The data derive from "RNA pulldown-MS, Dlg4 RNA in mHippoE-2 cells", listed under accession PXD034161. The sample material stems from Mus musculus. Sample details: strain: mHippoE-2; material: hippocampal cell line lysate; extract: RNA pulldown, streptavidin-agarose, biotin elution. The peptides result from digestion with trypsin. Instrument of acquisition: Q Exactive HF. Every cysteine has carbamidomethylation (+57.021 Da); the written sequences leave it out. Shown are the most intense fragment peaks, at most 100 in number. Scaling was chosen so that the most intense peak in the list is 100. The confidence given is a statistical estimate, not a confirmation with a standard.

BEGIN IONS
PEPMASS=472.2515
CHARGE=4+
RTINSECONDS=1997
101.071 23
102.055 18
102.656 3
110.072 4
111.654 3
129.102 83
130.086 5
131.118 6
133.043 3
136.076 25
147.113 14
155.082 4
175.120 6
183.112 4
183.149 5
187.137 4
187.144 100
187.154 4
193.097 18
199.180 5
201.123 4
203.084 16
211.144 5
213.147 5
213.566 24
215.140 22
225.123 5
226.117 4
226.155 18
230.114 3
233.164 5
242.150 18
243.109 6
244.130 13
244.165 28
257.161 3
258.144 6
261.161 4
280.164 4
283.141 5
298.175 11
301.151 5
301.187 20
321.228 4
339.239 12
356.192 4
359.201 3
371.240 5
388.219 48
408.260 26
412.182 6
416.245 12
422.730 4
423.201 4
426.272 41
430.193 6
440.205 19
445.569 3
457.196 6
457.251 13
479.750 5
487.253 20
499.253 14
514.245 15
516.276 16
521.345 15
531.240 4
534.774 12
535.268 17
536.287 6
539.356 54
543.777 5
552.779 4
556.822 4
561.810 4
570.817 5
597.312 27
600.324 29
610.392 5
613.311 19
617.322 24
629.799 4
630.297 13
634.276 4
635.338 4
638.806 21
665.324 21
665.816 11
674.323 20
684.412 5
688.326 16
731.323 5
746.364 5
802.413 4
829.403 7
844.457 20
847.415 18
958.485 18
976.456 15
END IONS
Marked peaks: 147.113 y1 +K; 244.165 y2 +P; 301.187 y3 +G; 388.219 y4 +S; 516.276 y5 +Q; 617.322 y6 +T; 746.364 y7 +E; 847.415 y8 +T; 976.456 y9 +E; 552.779 y10++ +K; 638.806 y12++ +GD; 674.323 y13++ +A; 226.155 b2 +KP; 339.239 b3 +L; 426.272 b4 +S; 539.356 b5 +L; 610.392 b6 +A; 570.817 b11++; 635.338 b12++ +E; 129.102 y1-H2O; 130.086 y1-NH3; 499.253 y5-NH3; 829.403 y8-H2O; 543.777 y10-H2O++; 629.799 y12-H2O++; 630.297 y12-NH3++; 321.228 b3-H2O; 408.260 b4-H2O; 521.345 b5-H2O; 561.810 b11-H2O++; 242.150 internal LAG; 280.164 internal PLS-H2O; 298.175 internal PLS; 301.151 internal GDK; 430.193 internal GDKE; 101.071 imm. Q; 102.055 imm. E
Shortlist:
- KPLSLAGDKETETQSGPK (confidence 99%)
Molecular formula: C80H136N22O30; Calculated mass: 1884.9793 Da; Precursor mass error: -1.3 ppm; Source protein: tRNA 2'-phosphotransferase 1 (Trpt1, Q8K3A2); Protein positions: 220-237; Measured neutral mass: 1884.977 Da